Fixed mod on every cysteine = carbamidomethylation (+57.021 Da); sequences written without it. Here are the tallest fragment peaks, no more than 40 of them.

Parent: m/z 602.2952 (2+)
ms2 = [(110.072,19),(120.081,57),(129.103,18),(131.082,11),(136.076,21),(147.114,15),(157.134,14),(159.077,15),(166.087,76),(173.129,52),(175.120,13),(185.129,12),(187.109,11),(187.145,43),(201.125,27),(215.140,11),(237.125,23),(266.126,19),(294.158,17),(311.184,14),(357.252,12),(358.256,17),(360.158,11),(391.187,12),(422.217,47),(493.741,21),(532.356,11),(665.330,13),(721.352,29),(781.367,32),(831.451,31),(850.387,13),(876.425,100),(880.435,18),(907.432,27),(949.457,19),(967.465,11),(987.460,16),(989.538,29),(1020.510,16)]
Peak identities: y1 = 166.087 | y2 = 237.125 | b3 = 294.158 | b4 = 422.217 | b7 = 781.367 | b7^2 = 391.187 | b8 = 880.435 | b9 = 967.465 | b9-H2O = 949.457 | a2 = 129.103 | PFD internal = 360.158 | imm. H = 110.072 | imm. F = 120.081
Suggested sequence: GVHQPFDVSAF (prob. 0.99)
Monoisotopic mass: 1202.5720 Da
Mass error: +3.2 ppm
Share of listed intensity explained: 37%
Backbone bonds with an ion: 6 of 10
Protein match: Cytochrome b-c1 complex subunit 2, mitochondrial (LOC113932530, A0A6J2EFB9)
Location: 316-326
Organism: Zalophus californianus
Cleavage: one end was not made by the enzyme

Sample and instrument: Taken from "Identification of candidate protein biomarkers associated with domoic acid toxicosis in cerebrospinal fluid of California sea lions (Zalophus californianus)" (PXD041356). This sample is of Zalophus californianus origin. Sample conditions: material: cerebrospinal fluid; setting: stranded animals in rehabilitation, collected post-mortem. Digestion of the proteins employed trypsin. Analysis was carried out on Orbitrap Fusion Lumos.